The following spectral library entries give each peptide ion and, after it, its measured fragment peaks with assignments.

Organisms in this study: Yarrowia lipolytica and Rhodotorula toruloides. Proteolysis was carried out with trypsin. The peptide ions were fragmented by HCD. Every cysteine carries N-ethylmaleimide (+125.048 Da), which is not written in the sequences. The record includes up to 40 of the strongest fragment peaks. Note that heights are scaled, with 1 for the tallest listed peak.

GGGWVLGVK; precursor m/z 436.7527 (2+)
mass=110.071, height=0.05
mass=115.049, height=0.12 b2
mass=120.080, height=0.04
mass=127.049, height=0.07
mass=129.101, height=0.20 y1-H2O
mass=130.085, height=0.12 y1-NH3
mass=132.080, height=0.09
mass=136.075, height=0.06
mass=147.112, height=0.31 y1
mass=148.206, height=0.04
mass=148.214, height=0.10
mass=148.227, height=0.11
mass=159.091, height=0.35 Imm-W
mass=172.070, height=0.06 b3
mass=175.118, height=0.13
mass=178.313, height=0.04
mass=178.328, height=0.04
mass=187.086, height=0.08
mass=216.112, height=0.15 int. GW-CO
mass=216.134, height=0.07
mass=234.144, height=0.43
mass=244.107, height=0.24 int. GW
mass=246.155, height=0.04
mass=246.181, height=0.06 y2
mass=270.181, height=0.09 int. VLG
mass=301.129, height=0.05 int. GGW
mass=303.202, height=0.38 y3
mass=330.156, height=0.23 a4
mass=341.255, height=0.05
mass=342.706, height=0.17 y6-NH3(2+)
mass=349.171, height=0.05
mass=351.218, height=0.10 y6(2+)
mass=358.149, height=0.10 b4
mass=416.287, height=0.43 y4
mass=418.194, height=0.08
mass=427.750, height=0.05 prec-H2O(2+)
mass=515.355, height=1.00 y5
mass=701.436, height=0.24 y6
mass=758.457, height=0.28 y7
mass=775.394, height=0.06
Reliability: 99%

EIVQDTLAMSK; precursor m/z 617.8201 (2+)
mass=129.065, height=0.07
mass=129.101, height=0.08 y1-H2O
mass=130.085, height=0.07 y1-NH3
mass=136.075, height=0.10
mass=143.117, height=0.07
mass=147.112, height=0.18 y1
mass=148.221, height=0.14
mass=197.127, height=0.32
mass=214.154, height=0.07
mass=215.138, height=1.00 a2
mass=216.138, height=0.06
mass=225.122, height=0.15 b2-H2O
mass=228.133, height=0.20 int. VQ
mass=234.144, height=0.23 y2
mass=243.133, height=0.46 b2
mass=244.091, height=0.08 int. QD
mass=258.143, height=0.06
mass=296.196, height=0.06
mass=324.191, height=0.10 b3-H2O
mass=365.183, height=0.20 y3
mass=401.202, height=0.08 int. DTLA
mass=436.221, height=0.24 y4
mass=438.217, height=0.17 y8-H2O(2+)
mass=441.199, height=0.06
mass=488.243, height=0.06 y9-NH3(2+)
mass=496.756, height=0.08 y9(2+)
mass=512.236, height=0.06
mass=549.303, height=0.13 y5
mass=600.781, height=0.09
mass=608.803, height=0.41
mass=650.351, height=0.24 y6
mass=765.379, height=0.65 y7
mass=875.424, height=0.09 y8-H2O
mass=876.412, height=0.37 y8-NH3
mass=878.445, height=0.08
mass=893.437, height=0.72 y8
mass=979.436, height=0.06
mass=992.503, height=0.73 y9
mass=993.487, height=0.31
mass=1064.533, height=0.07
Reliability: 99%

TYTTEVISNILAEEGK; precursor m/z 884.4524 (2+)
mass=113.182, height=0.09
mass=178.310, height=0.25
mass=178.329, height=0.31
mass=198.369, height=0.13
mass=204.133, height=0.25 y2
mass=237.122, height=0.48 a2
mass=325.626, height=0.15
mass=332.143, height=0.16 int. TTE
mass=431.196, height=0.16
mass=462.220, height=0.24 y4
mass=533.253, height=0.27 y5
mass=613.533, height=0.16
mass=960.497, height=0.81 y9
mass=1073.581, height=1.00 y10
mass=1172.658, height=0.69 y11
mass=1301.699, height=0.24 y12
mass=1402.752, height=0.25 y13
mass=1503.787, height=0.26 y14
Reliability: 99%

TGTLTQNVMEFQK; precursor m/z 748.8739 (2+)
mass=120.080, height=0.07 Imm-F
mass=129.102, height=0.08 y1-H2O
mass=130.086, height=0.05 y1-NH3
mass=136.076, height=0.06
mass=147.113, height=0.12 y1
mass=159.076, height=0.11 b2
mass=178.315, height=0.08
mass=187.144, height=0.06 int. TL-CO
mass=214.118, height=0.08 int. NV
mass=215.139, height=0.06 int. TL
mass=230.114, height=0.06 int. TQ
mass=242.114, height=0.27 b3-H2O
mass=258.145, height=0.08 y2-NH3
mass=260.124, height=0.36 b3
mass=275.172, height=0.10 y2
mass=327.204, height=0.14
mass=355.198, height=0.18 b4-H2O
mass=373.208, height=0.06 b4
mass=422.240, height=0.26 y3
mass=438.236, height=0.08
mass=456.245, height=0.09 b5-H2O
mass=474.252, height=0.08 b5
mass=504.251, height=0.06
mass=551.283, height=0.21 y4
mass=652.322, height=0.05
mass=660.836, height=0.22 y11-H2O(2+)
mass=682.325, height=0.37 y5
mass=722.346, height=0.06
mass=730.864, height=0.08
mass=731.355, height=0.09
mass=739.869, height=0.30 prec-H2O(2+)
mass=781.393, height=0.22 y6
mass=895.435, height=0.44 y7
mass=968.433, height=0.10
mass=1005.475, height=0.07 y8-H2O
mass=1006.468, height=0.19 y8-NH3
mass=1023.491, height=0.48 y8
mass=1107.526, height=0.07
mass=1124.540, height=1.00 y9
mass=1237.622, height=0.22 y10
Reliability: 99%

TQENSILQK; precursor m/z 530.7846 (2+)
mass=119.081, height=0.42
mass=129.102, height=0.10 y1-H2O
mass=130.086, height=0.07 y1-NH3
mass=147.113, height=0.18 y1
mass=178.312, height=0.05
mass=195.076, height=0.22
mass=202.119, height=0.05 a2
mass=212.103, height=0.10 b2-H2O
mass=230.113, height=0.55 b2
mass=240.135, height=0.04
mass=242.150, height=0.06 int. LQ
mass=257.161, height=0.09 y2-H2O
mass=258.145, height=0.15 y2-NH3
mass=275.172, height=0.17 y2
mass=313.115, height=0.06
mass=315.166, height=0.05 int. NSI
mass=359.157, height=0.06 b3
mass=388.256, height=0.25 y3
mass=424.741, height=0.04
mass=426.199, height=0.09
mass=444.212, height=0.05 int. ENSI
mass=471.257, height=0.17 y8-H2O(2+)
mass=483.235, height=0.05
mass=491.252, height=0.05
mass=491.748, height=0.15
mass=498.729, height=0.05
mass=501.339, height=0.06 y4
mass=504.262, height=0.06
mass=513.735, height=0.05
mass=516.246, height=0.06
mass=522.260, height=0.09
mass=555.242, height=0.04
mass=588.371, height=0.13 y5
mass=685.380, height=0.05
mass=702.415, height=0.26 y6
mass=813.447, height=0.11 y7-H2O
mass=814.438, height=0.07 y7-NH3
mass=831.456, height=1.00 y7
mass=942.488, height=0.16 y8-NH3
mass=959.508, height=0.05 y8
Reliability: 99%

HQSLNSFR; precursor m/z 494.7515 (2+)
mass=110.070, height=0.69 Imm-H
mass=110.079, height=0.05
mass=120.079, height=0.03 Imm-F
mass=129.100, height=0.02
mass=132.515, height=0.02
mass=136.074, height=0.07
mass=138.065, height=0.03
mass=155.091, height=0.18
mass=175.117, height=0.09 y1
mass=178.322, height=0.06
mass=216.094, height=0.02
mass=239.112, height=0.05
mass=248.112, height=0.06 b2-H2O
mass=249.096, height=0.22 b2-NH3
mass=266.122, height=0.33 b2
mass=350.017, height=0.02
mass=392.162, height=0.04
mass=409.216, height=0.04 y3
mass=417.214, height=0.10 y7-H2O(2+)
mass=426.219, height=0.02 y7(2+)
mass=466.238, height=0.02 b4
mass=468.221, height=0.03
mass=476.193, height=0.05
mass=476.890, height=0.09
mass=477.231, height=0.46
mass=485.747, height=0.19 prec-H2O(2+)
mass=486.239, height=0.07 prec-NH3(2+)
mass=523.260, height=0.08 y4
mass=636.348, height=0.11 y5
mass=705.371, height=0.04 y6-H2O
mass=706.346, height=0.03 y6-NH3
mass=723.376, height=1.00 y6
mass=749.433, height=0.04
mass=833.428, height=0.05 y7-H2O
mass=834.407, height=0.05 y7-NH3
mass=851.435, height=0.85 y7
Reliability: 99%